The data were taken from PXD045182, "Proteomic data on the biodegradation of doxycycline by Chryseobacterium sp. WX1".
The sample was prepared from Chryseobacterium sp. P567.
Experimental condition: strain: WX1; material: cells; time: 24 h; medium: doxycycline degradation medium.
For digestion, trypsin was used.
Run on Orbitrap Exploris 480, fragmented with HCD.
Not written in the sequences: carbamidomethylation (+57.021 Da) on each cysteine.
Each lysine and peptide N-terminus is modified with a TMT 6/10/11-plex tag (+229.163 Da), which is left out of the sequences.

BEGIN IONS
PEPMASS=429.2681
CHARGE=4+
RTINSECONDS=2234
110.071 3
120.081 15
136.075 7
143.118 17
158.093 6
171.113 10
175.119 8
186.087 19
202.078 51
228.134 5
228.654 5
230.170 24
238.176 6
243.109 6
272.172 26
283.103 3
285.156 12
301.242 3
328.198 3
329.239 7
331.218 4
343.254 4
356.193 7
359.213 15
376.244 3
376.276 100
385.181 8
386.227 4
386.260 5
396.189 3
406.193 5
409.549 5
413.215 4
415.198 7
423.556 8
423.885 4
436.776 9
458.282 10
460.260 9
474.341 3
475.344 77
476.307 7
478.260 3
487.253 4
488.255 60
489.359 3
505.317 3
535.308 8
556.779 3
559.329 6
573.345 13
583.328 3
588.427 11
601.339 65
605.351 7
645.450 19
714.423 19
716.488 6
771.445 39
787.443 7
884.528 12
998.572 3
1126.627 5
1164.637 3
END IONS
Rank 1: EELIGINAGIVK
How sure: 99%
Formula: C72[13C]8H138N16[15N]2O22; Error: -0.5 ppm; Intensity explained: 68%; Precursor neutral mass: 1713.043 Da; Residues the ladder does not order: none
Peaks accounted for:
143.12: int. IG-CO
158.09: int. NA-CO
171.11: int. IG
186.09: int. NA
228.13: int. IN
230.17: intact tag
238.18: y2++
243.11: int. NAG
285.16: int. GIN
331.22: a1+
356.19: int. GINA
359.21: b1+
376.28: y1+
460.26: a2+
475.34: y2+
488.26: b2+
573.35: a3+
583.33: b3-H2O+
588.43: y3+
601.34: b3+
645.45: y4+
714.42: b4+
716.49: y5+
771.45: b5+
884.53: b6+
998.57: b7+
1126.63: b9+